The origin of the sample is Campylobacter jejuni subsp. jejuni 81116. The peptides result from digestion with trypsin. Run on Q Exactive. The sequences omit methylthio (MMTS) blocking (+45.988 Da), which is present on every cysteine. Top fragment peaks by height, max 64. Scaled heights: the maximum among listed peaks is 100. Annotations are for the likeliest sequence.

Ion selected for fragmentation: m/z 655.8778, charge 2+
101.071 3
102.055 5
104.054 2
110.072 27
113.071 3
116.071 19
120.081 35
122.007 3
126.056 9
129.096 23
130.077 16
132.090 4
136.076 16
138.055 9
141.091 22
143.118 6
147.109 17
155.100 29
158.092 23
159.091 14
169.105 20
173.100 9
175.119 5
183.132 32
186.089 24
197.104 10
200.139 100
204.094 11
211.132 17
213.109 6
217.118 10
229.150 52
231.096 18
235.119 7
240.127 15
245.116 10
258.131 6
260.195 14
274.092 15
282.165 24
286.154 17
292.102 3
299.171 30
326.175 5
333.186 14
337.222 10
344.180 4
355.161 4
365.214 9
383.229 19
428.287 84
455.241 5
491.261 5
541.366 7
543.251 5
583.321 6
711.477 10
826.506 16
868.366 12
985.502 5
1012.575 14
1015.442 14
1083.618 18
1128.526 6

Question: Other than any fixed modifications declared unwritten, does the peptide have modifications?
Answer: Modifications to report: none.

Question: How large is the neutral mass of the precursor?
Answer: With 1.00728 as the proton mass, (m/z − 1.00728) × 2 = 1309.741 Da.

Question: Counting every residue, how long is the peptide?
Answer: Length: 12 residues.

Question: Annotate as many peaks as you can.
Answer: {"y2 +LK": 260.195, "y4 +PA": 428.287, "y5 +I": 541.366, "y7 +GL": 711.477, "y8 +D": 826.506, "y9 +W": 1012.575, "y10 +A": 1083.618, "b3 +NIA": 299.171, "a2": 200.139, "immonium W": 159.091}

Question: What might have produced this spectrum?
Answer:
* NIAWDGLIPALK (confident)

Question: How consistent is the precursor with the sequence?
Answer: By calculation the m/z is 655.8770, which means an error of +1.2 ppm.

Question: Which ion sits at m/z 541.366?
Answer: The ion y5 gives the peak at m/z 541.366; it corresponds to the last 5 residues (IPALK), charge 1+.